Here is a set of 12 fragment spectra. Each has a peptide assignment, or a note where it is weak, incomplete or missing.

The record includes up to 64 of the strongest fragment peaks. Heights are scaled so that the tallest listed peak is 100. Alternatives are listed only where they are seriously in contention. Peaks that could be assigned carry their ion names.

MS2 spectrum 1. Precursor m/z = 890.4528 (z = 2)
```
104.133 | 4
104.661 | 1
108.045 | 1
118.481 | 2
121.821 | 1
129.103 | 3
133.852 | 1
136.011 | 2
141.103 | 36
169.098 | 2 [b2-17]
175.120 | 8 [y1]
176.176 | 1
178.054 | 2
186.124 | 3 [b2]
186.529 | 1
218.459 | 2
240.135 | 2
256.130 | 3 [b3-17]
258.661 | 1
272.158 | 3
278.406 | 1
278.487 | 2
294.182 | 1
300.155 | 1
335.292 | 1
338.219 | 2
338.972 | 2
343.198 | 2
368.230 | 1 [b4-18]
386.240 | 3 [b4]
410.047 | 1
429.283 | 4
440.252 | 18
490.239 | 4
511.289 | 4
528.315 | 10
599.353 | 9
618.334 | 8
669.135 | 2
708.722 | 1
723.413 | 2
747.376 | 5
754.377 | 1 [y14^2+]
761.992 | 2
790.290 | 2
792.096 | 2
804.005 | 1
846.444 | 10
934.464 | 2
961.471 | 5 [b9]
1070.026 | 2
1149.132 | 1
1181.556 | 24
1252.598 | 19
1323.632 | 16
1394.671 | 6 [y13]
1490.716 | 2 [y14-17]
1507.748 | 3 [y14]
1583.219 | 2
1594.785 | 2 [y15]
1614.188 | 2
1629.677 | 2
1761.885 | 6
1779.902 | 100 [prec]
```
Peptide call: KGSISSTWNQTGTVTGR
Posterior probability: 90%
Alternative assignments: none
PTMs: none; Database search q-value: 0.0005

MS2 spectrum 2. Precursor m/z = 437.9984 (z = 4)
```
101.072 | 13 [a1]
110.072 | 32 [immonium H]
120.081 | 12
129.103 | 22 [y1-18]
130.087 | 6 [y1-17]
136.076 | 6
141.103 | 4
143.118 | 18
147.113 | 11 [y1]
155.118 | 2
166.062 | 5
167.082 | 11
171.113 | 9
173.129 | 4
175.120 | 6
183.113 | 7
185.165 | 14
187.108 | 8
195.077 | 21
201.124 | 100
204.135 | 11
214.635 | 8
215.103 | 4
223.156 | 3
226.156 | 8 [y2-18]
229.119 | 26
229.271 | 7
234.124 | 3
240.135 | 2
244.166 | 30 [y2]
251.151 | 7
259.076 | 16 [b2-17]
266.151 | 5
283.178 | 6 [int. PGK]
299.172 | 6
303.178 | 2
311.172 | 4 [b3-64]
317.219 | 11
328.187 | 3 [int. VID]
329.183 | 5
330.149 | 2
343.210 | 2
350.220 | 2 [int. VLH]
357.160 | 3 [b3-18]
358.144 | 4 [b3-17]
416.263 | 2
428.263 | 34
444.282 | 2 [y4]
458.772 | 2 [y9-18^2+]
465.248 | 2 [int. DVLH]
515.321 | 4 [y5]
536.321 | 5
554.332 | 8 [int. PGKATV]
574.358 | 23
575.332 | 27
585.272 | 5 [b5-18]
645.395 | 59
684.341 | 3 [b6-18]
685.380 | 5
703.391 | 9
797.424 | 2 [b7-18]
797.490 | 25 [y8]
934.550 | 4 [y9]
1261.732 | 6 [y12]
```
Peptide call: QM[Oxidation]VIDVLHPGKATVPK
Posterior probability: 90%
Alternative assignments: none
PTMs: oxidation on M2; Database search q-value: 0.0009

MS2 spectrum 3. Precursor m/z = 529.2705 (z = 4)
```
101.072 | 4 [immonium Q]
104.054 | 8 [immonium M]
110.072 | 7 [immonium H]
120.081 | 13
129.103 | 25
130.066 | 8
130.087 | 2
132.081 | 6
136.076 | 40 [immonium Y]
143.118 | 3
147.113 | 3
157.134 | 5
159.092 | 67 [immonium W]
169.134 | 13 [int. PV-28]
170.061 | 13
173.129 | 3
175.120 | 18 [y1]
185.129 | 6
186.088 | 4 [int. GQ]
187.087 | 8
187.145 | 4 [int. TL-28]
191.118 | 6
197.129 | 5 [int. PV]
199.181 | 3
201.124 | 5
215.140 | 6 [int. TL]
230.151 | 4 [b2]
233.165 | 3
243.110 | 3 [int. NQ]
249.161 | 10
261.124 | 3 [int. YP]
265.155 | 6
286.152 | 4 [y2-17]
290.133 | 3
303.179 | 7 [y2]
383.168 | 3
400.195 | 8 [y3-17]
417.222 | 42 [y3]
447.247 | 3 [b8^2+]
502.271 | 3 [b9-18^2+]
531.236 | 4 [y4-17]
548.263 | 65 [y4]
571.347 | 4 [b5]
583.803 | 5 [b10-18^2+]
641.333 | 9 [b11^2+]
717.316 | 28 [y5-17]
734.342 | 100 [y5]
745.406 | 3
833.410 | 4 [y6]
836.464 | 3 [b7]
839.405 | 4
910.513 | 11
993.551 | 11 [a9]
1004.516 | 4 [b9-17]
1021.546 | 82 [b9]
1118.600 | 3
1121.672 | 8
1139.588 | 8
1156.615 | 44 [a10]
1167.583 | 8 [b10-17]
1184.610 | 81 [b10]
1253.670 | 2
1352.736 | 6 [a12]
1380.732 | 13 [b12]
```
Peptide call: KTLLDQHGQYPVWMNQR
Posterior probability: 99%
Alternative assignments: none
PTMs: none; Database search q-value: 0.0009

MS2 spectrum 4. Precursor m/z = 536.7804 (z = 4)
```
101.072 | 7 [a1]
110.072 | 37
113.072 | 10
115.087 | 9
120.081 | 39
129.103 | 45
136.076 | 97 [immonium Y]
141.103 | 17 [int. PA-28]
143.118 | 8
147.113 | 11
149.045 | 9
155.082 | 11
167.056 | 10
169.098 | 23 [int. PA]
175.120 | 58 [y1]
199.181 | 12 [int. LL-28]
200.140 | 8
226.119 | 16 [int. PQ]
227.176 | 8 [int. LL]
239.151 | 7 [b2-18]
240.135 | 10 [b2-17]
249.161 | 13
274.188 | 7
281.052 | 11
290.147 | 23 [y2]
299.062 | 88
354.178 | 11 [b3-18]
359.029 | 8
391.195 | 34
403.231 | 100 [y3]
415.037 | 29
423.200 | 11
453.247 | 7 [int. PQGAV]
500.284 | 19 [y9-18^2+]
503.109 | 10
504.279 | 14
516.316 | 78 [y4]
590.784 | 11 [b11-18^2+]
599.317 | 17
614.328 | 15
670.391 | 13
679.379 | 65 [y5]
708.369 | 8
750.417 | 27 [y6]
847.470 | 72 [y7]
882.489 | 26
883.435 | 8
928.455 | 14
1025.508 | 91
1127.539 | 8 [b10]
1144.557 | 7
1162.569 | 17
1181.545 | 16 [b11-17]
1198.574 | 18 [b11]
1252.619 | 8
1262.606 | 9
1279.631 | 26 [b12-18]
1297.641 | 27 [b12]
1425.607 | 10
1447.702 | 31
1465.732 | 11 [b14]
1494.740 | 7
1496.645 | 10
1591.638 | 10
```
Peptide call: QKDDEKTPQGAVPAYLLDR
Posterior probability: 99%
Alternative assignments: none
PTMs: none; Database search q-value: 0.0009

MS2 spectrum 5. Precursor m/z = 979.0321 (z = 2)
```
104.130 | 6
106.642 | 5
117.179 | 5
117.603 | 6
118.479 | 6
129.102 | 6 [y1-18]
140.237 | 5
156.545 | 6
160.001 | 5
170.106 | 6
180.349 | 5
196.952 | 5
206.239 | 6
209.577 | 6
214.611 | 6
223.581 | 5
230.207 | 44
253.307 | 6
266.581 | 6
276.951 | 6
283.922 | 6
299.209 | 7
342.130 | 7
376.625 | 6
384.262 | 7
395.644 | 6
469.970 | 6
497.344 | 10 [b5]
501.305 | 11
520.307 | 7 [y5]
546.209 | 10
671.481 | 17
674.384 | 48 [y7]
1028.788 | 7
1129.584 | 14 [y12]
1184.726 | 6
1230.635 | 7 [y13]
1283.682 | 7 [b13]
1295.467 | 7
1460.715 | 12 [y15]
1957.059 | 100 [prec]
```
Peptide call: KALLATETPEASAPGTSGKK
Posterior probability: 90%
Alternative assignments: none
PTMs: none; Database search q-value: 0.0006

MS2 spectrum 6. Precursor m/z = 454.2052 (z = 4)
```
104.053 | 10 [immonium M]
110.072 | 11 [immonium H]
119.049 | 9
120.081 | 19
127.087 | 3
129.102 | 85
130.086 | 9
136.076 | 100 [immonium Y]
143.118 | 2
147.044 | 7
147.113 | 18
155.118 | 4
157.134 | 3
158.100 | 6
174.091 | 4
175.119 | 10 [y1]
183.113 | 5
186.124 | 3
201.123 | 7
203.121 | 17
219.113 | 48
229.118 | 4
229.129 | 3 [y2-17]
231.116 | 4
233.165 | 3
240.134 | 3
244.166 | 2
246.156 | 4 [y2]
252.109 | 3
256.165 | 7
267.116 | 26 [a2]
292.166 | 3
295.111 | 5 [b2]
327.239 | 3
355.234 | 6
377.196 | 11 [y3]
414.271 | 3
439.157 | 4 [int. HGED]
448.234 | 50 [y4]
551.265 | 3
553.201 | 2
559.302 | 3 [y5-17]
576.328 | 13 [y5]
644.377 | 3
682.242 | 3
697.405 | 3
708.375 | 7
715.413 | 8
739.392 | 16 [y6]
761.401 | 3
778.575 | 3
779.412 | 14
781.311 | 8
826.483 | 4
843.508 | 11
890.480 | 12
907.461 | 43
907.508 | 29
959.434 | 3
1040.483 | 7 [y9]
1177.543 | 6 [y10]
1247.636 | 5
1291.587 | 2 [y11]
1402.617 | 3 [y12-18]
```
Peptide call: YMVENHGEDYKAMAR
Posterior probability: 99%
Alternative assignments: none
PTMs: none; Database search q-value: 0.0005

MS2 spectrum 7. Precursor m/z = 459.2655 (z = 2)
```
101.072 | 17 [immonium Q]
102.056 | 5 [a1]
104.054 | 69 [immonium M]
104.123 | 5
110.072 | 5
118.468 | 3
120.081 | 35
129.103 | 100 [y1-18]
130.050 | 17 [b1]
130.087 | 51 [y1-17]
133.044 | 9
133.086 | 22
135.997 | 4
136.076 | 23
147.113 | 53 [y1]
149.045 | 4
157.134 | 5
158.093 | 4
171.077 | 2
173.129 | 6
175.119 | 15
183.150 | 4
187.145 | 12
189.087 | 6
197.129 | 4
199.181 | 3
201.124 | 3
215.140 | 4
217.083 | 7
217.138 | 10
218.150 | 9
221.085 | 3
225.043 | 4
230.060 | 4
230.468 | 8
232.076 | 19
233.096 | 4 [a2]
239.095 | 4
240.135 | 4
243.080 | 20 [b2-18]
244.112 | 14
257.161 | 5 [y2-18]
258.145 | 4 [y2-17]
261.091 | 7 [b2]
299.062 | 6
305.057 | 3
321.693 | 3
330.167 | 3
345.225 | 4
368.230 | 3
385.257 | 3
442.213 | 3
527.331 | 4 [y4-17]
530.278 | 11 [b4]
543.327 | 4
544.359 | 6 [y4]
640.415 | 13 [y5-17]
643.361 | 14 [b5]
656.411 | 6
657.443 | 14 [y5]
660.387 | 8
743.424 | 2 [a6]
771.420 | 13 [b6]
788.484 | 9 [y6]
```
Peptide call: [Acetyl]-SMLRLQK
Posterior probability: 95%
Alternative assignments: none
PTMs: acetylation on the N-terminus; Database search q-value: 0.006

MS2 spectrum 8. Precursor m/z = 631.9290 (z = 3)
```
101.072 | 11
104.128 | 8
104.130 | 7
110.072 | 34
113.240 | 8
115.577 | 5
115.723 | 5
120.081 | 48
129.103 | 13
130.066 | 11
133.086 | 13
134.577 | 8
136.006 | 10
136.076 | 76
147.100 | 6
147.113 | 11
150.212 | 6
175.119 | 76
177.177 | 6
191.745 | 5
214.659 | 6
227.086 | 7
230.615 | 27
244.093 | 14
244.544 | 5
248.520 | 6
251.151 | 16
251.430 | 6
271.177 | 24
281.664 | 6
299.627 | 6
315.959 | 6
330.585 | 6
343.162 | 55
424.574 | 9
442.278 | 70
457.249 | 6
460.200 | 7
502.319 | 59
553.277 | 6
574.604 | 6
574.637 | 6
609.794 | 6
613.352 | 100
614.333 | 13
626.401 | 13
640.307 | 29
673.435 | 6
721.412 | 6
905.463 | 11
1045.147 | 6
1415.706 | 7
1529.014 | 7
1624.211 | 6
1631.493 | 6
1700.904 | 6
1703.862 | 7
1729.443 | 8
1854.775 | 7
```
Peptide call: no confident match

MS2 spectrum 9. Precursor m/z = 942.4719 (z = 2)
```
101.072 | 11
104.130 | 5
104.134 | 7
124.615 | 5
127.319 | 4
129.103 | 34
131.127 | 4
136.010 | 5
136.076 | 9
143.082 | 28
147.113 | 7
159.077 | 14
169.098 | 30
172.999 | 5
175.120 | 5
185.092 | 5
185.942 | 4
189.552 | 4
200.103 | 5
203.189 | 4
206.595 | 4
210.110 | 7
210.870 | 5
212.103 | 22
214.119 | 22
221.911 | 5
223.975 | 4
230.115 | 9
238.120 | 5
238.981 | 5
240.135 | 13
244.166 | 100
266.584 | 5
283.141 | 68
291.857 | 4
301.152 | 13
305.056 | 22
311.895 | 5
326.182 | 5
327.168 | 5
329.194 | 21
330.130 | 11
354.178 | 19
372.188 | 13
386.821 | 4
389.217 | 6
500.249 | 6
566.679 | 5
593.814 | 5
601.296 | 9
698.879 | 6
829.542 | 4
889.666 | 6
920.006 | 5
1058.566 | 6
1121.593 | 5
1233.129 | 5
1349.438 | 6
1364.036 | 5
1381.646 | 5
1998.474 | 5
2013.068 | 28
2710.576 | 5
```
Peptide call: none found

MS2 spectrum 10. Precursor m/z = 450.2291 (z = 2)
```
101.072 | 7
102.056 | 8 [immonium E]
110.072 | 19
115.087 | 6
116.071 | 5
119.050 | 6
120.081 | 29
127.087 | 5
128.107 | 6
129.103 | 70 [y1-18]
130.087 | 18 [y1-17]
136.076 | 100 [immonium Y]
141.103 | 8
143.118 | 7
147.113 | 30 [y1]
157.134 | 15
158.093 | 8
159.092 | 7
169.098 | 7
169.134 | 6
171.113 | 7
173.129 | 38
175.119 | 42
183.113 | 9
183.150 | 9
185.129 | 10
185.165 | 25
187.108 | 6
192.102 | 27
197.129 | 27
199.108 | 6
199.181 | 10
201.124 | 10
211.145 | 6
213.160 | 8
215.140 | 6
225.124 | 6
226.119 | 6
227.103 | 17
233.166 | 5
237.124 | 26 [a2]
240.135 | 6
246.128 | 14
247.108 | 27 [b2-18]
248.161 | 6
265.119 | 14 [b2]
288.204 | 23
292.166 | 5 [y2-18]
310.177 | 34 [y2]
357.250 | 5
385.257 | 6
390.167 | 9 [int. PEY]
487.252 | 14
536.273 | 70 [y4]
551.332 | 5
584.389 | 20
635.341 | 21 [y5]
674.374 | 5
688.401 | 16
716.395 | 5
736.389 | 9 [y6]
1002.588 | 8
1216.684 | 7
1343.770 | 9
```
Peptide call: YTVPEYK
Posterior probability: 85%
Alternative assignments: none
PTMs: none; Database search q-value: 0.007

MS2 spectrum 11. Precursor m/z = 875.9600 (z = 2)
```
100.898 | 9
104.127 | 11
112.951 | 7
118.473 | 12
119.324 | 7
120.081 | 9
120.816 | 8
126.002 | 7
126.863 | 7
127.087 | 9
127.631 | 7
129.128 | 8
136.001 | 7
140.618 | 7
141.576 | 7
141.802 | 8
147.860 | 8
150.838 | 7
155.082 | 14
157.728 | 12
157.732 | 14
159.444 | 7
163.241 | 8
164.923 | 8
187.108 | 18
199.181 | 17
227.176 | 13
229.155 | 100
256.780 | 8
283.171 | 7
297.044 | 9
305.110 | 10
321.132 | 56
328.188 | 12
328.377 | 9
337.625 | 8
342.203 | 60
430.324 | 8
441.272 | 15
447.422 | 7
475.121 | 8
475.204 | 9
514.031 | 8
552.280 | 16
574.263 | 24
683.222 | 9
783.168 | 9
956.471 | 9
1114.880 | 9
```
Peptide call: unassigned

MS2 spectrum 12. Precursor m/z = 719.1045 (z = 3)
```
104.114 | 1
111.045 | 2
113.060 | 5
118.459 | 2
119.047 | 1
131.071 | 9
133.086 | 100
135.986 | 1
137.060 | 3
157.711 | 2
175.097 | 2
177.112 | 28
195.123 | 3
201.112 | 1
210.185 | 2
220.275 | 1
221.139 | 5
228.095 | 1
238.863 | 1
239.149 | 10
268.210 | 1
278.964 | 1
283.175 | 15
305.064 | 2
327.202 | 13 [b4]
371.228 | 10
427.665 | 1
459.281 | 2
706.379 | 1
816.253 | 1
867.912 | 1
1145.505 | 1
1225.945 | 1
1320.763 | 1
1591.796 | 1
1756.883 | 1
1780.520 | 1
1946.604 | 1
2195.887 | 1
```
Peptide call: AALAGLGVLGAGRHLWKLPVR
Posterior probability: 25%
Alternative assignments: none

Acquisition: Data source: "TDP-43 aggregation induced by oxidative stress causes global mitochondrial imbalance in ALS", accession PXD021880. Sample origin: Mus musculus. The sample was digested using trypsin. Run on Q Exactive HF. The peak lists were processed by MaxQuant, which moves fragments of known charge to their 1+ m/z.